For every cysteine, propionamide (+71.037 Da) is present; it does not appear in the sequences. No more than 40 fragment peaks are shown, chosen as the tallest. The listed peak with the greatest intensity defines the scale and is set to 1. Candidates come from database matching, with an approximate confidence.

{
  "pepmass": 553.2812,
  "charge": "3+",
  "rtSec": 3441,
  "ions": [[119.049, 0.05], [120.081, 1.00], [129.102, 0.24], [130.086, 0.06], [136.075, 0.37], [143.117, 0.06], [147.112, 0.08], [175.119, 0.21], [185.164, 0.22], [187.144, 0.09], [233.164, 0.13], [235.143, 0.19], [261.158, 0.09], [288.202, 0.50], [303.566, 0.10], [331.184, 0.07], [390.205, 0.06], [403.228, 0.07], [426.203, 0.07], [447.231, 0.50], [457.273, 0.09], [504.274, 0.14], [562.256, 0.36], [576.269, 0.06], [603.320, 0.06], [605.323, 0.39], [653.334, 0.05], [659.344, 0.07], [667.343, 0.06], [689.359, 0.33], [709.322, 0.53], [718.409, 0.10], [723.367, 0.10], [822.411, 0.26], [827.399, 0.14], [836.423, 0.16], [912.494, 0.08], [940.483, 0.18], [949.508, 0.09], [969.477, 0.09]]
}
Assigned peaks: y1 +R (175.119), y3 +SQ (390.205), y4 +G (447.231), y5 +D (562.256), y6 +F (709.322), y7 +I (822.411), y8 +F (969.477), b5 (576.269), b6 +I (689.359), b7 +F (836.423), b8 +I (949.508), IF-CO internal (233.164), IF internal (261.158), immonium F (120.081)
Plausible peptides:
* FKGENIFIFDGSQR (near certain, 99%)
Monoisotopic mass: 1656.8260 Da
Intensity explained: 52%
Bond coverage: 8 of 13
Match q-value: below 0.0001
Protein: Leukocyte surface antigen CD47 (CD47, Q9N0K1)
Neutral mass: 1656.822 Da
Residues whose order the peaks leave open: F1-N5, S12-Q13
Probably co-isolated: VLSEHGFGLITTDIR (3+), giving y2 (288.202), y3 (403.228), y4 (504.274), y5 (605.323), y6 (718.409), b8 (827.399), b9 (940.483)

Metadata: Sample origin: Bos taurus. Sample conditions: strain: German Holstein; material: kidney cortex and medulla; medium: total mixed ration, 15% crude protein. The protease here was trypsin. MS instrument: Q Exactive HF.